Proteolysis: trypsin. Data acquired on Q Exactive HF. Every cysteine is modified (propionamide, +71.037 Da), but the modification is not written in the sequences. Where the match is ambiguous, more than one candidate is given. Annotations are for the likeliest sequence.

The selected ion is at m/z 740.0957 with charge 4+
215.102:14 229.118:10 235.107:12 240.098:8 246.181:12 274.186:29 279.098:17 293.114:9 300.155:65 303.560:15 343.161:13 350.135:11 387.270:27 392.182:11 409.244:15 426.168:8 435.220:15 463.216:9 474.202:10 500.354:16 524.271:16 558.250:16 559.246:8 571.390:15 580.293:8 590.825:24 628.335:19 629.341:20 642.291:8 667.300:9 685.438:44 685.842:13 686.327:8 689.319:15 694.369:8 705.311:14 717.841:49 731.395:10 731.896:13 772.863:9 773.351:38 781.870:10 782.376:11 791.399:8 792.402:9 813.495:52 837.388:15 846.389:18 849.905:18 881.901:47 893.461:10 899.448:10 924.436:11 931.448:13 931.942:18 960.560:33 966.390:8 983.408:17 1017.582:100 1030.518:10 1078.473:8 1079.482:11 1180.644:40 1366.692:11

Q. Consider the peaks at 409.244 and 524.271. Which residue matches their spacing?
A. With a residue mass of 115.027, aspartate (D) matches the gap of 115.027.

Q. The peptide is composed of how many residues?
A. 26 residues in total.

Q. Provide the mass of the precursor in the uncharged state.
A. The expression (m/z − 1.00728) × 4 evaluates to 2956.354 Da.

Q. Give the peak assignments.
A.
b2: 215.102
y2: 246.181
b3: 343.161
internal-YDI: 392.182
y3: 409.244
internal-FYD: 426.168
y4: 524.271
b5: 558.250
y10++: 580.293
y13-CH4SO++: 685.842
y12++: 689.319
y6: 694.369
b6: 705.311
y13++: 717.841
y14-H2O++: 772.863
y14-NH3++: 773.351
y14++: 781.870
y14++ M+1: 782.376
y15-H2O++: 837.388
y15++: 846.389
y16-CH4SO++: 849.905
y16++: 881.901
y8: 893.461
y17++: 931.448
y17++ M+1: 931.942
b8-NH3: 966.390
b8: 983.408
y9: 1030.518
b9-H2O: 1078.473
b9-NH3: 1079.482

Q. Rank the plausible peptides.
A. DVQNTFYDIVAEQGAM[Oxidation]EHAQAVDYVK
Chance of being right: 99%
Probably co-isolated: LGEYGFQNALIVR (2+), giving y2 274.186, b3 300.155, y3 387.270, b4 463.216, y4 500.354, y5 571.390, y6 685.438, y7 813.495, y8 960.560, y9 1017.582, y10 1180.644